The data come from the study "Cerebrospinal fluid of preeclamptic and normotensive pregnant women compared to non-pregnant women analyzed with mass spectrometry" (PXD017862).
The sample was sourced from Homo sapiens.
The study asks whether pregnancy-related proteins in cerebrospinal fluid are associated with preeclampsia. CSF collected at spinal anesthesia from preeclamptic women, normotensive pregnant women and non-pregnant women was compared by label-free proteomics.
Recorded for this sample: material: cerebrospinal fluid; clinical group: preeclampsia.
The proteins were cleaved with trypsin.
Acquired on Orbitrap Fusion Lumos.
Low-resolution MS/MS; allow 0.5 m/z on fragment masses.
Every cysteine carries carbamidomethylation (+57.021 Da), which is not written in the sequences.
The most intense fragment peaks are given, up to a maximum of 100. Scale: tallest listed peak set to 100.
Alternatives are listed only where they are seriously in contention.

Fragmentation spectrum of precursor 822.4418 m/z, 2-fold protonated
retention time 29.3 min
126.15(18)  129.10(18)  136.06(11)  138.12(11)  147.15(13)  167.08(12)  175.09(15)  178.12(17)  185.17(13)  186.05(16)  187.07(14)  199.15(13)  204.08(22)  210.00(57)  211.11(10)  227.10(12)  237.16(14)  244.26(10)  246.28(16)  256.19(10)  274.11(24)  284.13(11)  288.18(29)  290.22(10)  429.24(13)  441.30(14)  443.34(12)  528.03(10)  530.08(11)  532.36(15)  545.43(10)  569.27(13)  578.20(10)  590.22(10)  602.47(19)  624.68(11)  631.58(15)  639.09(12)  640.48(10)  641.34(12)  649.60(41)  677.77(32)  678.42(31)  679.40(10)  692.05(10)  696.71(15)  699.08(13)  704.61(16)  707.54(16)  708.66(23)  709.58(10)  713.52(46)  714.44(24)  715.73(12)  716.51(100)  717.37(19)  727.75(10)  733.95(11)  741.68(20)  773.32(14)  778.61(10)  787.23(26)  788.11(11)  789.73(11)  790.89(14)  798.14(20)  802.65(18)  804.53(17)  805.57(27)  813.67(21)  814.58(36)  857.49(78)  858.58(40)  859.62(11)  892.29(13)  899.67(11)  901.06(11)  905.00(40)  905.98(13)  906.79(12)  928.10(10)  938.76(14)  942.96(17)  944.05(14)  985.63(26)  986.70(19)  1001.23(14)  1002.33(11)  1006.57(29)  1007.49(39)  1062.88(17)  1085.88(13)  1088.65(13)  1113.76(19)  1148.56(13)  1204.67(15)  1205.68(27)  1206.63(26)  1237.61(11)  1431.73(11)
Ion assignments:
175.09 y1
288.18 y2
290.22 b3
429.24 y7++
641.34 b7-H2O
649.60 y11++
677.77 y12++
713.52 y13++
787.23 b8 or y14++
813.67 precursor-H2O++
857.49 y7
858.58 y7 isotope
985.63 y8
986.70 y8 isotope
1113.76 y9
Sequences that fit:
  AFAGPSQKPETIELR (99%)
Modified residues: none
Calculated monoisotopic mass: 1642.8679 Da
Precursor error: +0.7 ppm
Matched intensity: 23%
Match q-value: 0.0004
Protein: Thrombospondin-4 (THBS4, P35443)
Species: Homo sapiens
Neutral mass: 1642.869 Da
Residues the ladder does not order: A1-F2, P5-S6, P9-E13